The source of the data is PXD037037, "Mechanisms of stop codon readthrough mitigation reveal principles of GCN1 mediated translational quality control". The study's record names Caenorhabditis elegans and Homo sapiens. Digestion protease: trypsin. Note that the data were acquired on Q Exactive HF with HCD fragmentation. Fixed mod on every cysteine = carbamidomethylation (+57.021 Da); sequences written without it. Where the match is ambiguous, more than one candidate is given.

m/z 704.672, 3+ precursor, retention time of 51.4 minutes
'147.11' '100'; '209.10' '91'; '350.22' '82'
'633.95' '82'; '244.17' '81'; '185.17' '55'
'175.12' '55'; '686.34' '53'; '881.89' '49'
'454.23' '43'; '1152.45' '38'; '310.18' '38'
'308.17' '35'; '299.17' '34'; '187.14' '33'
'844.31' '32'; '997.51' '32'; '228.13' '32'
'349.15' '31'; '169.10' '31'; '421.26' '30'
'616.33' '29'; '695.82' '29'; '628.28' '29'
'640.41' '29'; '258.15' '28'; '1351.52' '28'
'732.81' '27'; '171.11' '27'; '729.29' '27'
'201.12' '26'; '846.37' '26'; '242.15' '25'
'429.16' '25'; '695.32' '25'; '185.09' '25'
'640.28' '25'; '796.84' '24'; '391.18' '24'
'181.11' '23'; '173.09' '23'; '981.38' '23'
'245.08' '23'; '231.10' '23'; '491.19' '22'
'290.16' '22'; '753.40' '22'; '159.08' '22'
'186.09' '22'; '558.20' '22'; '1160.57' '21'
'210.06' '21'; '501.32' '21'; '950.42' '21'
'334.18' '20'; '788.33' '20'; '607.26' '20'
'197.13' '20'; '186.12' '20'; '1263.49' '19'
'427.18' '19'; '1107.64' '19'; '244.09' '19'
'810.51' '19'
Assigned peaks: 147.11: y_1, 310.18: y_2, 454.23: y_4, 729.29: y_6, 844.31: y_7, 981.38: y_8, 491.19: y_8++, 1152.45: y_10, 1351.52: y_12, 732.81: y_13++, 796.84: y_14++, 846.37: y_15++, 881.89: y_16++, 950.42: y_17++, 633.95: y_17+++, 350.22: b_3, 421.26: b_4, 1263.49: y_11-NH3, 788.33: y_14-NH3++, 185.17: a_2, 299.17: int AVQ, 308.17: int VHA
Proposed sequence: IVHAVQLAQGNHDCDGSYK
Match confidence: confident
PTMs: only the fixed ones | Theoretical neutral mass: 2110.9854 Da | From protein: Strictosidine synthase conserved region domain-containing protein (CELE_T12G3.4, Q22437) | Protein positions: 145-163 | Protein's organism: Caenorhabditis elegans | Precursor neutral mass: 2110.994 Da | Residues whose order the peaks leave open: I1-V2, A8-Q9, G10-N11, C14-D15, G16-S17